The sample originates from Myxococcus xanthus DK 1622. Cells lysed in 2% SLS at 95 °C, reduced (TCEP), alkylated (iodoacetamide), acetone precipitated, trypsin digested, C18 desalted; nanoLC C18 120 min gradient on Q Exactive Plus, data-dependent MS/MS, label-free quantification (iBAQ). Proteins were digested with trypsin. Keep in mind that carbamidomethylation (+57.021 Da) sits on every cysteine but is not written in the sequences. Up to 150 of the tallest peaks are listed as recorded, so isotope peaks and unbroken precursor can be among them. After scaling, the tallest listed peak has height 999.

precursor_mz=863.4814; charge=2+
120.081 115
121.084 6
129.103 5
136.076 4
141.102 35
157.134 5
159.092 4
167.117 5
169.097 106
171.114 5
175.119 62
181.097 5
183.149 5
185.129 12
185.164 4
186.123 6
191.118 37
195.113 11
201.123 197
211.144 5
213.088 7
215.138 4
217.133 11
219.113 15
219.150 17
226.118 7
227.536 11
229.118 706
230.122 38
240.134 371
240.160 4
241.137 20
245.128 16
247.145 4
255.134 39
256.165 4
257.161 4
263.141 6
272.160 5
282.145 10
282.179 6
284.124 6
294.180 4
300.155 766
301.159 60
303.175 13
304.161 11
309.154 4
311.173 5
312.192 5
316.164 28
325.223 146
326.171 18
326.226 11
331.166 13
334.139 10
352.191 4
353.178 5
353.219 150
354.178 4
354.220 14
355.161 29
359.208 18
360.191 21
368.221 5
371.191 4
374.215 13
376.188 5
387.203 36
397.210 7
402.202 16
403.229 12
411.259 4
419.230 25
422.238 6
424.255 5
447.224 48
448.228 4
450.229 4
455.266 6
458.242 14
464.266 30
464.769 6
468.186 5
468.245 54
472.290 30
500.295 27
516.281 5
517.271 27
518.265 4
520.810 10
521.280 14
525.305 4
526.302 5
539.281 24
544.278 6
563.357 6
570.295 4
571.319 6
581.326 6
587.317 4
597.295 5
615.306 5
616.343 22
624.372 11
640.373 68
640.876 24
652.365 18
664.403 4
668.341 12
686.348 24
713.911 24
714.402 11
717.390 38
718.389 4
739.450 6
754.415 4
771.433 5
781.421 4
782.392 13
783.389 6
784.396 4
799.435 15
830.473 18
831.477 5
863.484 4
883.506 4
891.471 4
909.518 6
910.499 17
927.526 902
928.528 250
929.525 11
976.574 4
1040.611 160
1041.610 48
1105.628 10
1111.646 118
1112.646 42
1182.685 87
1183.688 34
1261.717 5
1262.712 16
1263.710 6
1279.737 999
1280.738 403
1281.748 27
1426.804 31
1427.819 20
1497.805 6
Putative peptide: DLAFPAALPLTVNVER (confidence 99%)
Chemical formula: C79H128N20O23
Monoisotopic mass: 1724.9461 Da
Precursor mass error: +1.2 ppm
Intensity explained: 89%
Bond coverage: 14 of 15
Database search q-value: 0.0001
Protein match: Lipoprotein (MXAN_6367, Q1CYN2)
Protein positions: 40-55
Organism: Myxococcus xanthus
Measured neutral mass: 1724.948 Da
Residues the ladder does not order: D1-L2
Matched peaks: 120.081 (immonium F) | 121.084 (immonium F 13C) | 141.102 (internal-PA-CO) | 157.134 (internal-LA-CO) | 169.097 (internal-PA) | 175.119 (y1+) | 183.149 (internal-LP-CO) | 185.129 (internal-LA) | 191.118 (internal-AF-CO) | 201.123 (a2+) | 211.144 (internal-LP) | 215.138 (internal-LT) | 217.133 (internal-FP-CO) | 219.113 (internal-AF) | 229.118 (b2+) | 230.122 (b2+ 13C) | 240.134 (internal-PAA) | 241.137 (internal-PAA 13C) | 245.128 (internal-FP) | 256.165 (internal-AAL) | 272.160 (a3+) | 282.145 (b3-H2O+) | 282.179 (internal-ALP) | 294.180 (internal-PLT-H2O) | 300.155 (b3+) | 301.159 (b3+ 13C) | 304.161 (y2+) | 312.192 (internal-PLT) | 316.164 (internal-AFP) | 353.219 (internal-PAAL) | 354.220 (internal-PAAL 13C) | 387.203 (internal-AFPA) | 403.229 (y3+) | 411.259 (internal-PLTV) | 419.230 (a4+) | 447.224 (b4+) | 448.228 (b4+ 13C) | 455.266 (y8-H2O++) | 464.266 (y8++) | 464.769 (y8++ 13C) | 516.281 (a5+) | 517.271 (y4+) | 520.810 (y9++) | 525.305 (internal-PLTVN) | 544.278 (b5+) | 563.357 (internal-PAALPL) | 616.343 (y5+) | 624.372 (internal-PLTVNV) | 640.373 (y12++) | 640.876 (y12++ 13C) | 668.341 (b7-H2O+) | 686.348 (b7+) | 713.911 (y13++) | 717.390 (y6+) | 718.389 (y6+ 13C) | 781.421 (b8-H2O+) | 799.435 (b8+) | 830.473 (y7+) | 831.477 (y7+ 13C) | 863.484 (parent++) | 909.518 (y8-H2O+) | 910.499 (y8-NH3+) | 927.526 (y8+) | 928.528 (y8+ 13C) | 929.525 (y8+ 13C2) | 1040.611 (y9+) | 1041.610 (y9+ 13C) | 1111.646 (y10+) | 1112.646 (y10+ 13C) | 1182.685 (y11+) | 1183.688 (y11+ 13C) | 1261.717 (y12-H2O+) | 1262.712 (y12-NH3+) | 1263.710 (y12-NH3+ 13C) | 1279.737 (y12+) | 1280.738 (y12+ 13C) | 1281.748 (y12+ 13C2) | 1426.804 (y13+) | 1427.819 (y13+ 13C)